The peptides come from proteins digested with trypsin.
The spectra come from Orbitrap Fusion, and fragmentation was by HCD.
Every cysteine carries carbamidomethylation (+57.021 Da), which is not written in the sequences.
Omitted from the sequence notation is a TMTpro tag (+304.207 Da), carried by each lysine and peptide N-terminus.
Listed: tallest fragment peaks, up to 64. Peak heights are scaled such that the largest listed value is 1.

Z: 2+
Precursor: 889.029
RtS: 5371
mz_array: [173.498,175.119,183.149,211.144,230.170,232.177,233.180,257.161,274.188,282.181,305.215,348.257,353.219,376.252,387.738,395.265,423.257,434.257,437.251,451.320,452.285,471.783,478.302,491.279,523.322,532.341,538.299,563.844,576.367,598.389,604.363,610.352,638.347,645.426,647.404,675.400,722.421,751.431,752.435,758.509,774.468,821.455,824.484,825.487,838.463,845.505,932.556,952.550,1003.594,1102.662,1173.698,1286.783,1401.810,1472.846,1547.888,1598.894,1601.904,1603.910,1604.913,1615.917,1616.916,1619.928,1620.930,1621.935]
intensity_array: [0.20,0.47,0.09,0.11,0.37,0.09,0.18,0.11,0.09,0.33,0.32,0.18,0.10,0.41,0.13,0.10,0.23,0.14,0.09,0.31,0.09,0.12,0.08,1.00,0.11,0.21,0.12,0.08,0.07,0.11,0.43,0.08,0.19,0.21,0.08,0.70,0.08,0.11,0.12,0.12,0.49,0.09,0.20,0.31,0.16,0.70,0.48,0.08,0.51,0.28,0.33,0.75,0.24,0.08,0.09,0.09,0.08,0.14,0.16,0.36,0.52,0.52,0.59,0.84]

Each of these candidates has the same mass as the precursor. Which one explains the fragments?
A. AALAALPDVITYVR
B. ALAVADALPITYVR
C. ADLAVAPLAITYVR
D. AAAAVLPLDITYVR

C = ADLAVAPLAITYVR. Tally of matched b and y ions: 6 for A, 8 for B, 17 for C and 6 for D.

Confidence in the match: firm, 99%
Ion assignments:
ion	m/z
y1	175.119
internal PL-CO	183.149
internal PL	211.144
y2-NH3	257.161
y2	274.188
internal APL	282.181
cleaved tag	305.215
a1	348.257
internal APLA	353.219
b1	376.252
internal PLAI	395.265
y3	437.251
b2	491.279
y4	538.299
a3	576.367
b3	604.363
a4	647.404
b4	675.400
y6	722.421
b5	774.468
b6	845.505
y8	932.556
y9	1003.594
y10	1102.662
y11	1173.698
y12	1286.783
y13	1401.810